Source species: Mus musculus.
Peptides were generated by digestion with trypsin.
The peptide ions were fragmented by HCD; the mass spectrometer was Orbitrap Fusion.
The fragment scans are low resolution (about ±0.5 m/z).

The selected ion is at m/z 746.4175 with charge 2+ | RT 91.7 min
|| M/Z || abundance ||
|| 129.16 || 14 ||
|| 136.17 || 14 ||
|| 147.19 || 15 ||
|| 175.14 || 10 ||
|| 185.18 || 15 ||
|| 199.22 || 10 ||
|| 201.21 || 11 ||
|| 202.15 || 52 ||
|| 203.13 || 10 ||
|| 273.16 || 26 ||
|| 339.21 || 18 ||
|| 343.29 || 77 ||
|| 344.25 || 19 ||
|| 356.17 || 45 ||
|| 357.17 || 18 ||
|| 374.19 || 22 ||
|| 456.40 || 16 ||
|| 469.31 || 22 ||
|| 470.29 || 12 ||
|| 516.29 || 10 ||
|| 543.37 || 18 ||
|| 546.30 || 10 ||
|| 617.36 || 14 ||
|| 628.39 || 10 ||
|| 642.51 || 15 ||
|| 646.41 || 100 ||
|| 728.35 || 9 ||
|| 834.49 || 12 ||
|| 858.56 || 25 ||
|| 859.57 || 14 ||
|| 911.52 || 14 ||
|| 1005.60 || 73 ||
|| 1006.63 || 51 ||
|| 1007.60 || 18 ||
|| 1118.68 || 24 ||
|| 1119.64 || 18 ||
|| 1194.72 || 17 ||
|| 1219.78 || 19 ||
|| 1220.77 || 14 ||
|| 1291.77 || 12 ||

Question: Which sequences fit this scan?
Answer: SNATIFCLVSIPVK
Match confidence: 0.99

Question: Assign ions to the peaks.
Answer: 343.29 y3; 1005.60 y9; 202.15 b2; 1006.63 y9 iso1; 356.17 b4-H2O; 273.16 b3; 858.56 y8; 1118.68 y10; 469.31 b5-H2O; 374.19 b4; 1219.78 y11; 1119.64 y10 iso1; 543.37 y5; 456.40 y4; 147.19 y1; 185.18 b2-NH3; 642.51 y6; 1220.77 y11 iso1; 859.57 y8 iso1; 129.16 y1-H2O; 617.36 b6-NH3